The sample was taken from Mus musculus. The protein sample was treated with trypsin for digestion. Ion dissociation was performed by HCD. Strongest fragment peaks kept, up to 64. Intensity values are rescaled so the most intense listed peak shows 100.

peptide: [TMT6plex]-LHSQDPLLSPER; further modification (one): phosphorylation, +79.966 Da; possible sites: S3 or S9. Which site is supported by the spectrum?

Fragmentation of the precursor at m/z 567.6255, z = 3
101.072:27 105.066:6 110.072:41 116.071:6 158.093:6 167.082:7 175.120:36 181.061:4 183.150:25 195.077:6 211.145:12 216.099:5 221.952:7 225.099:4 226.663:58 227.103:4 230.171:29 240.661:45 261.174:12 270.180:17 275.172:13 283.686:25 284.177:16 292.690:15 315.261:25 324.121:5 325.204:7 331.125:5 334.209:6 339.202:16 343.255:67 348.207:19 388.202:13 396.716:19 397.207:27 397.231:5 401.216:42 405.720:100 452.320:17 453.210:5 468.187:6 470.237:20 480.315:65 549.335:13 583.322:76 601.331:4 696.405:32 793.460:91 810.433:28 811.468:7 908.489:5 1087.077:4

The modification is placed on S9, which gives [TMT6plex]-LHSQDPLLS[Phospho]PER. The signal assigned to b4²⁺ at 348.207, b5²⁺ at 405.720 and b5 at 810.433 is compatible with S9 and not with S3.

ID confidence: very high, 99%
What each peak is:
101.072	immonium Q
110.072	immonium H
158.093	y1-NH3
175.120	y1
183.150	internal-PL-CO
211.145	internal-PL
216.099	internal-SQ
225.099	internal-HS
227.103	internal-PE
230.171	cleaved tag
240.661	b2²⁺
275.172	b3-H2O²⁺
284.177	b3²⁺
315.261	a1
331.125	internal-SQD
339.202	b4-H2O²⁺
343.255	b1
348.207	b4²⁺
396.716	b5-H2O²⁺
397.207	b5-NH3²⁺
397.231	y7-H3PO4²⁺
401.216	y3
405.720	b5²⁺
452.320	a2
468.187	internal-HSQD
470.237	y4-H3PO4
480.315	b2
549.335	b3-H2O
583.322	y5-H3PO4
696.405	y6-H3PO4
793.460	y7-H3PO4
810.433	b5
908.489	y8-H3PO4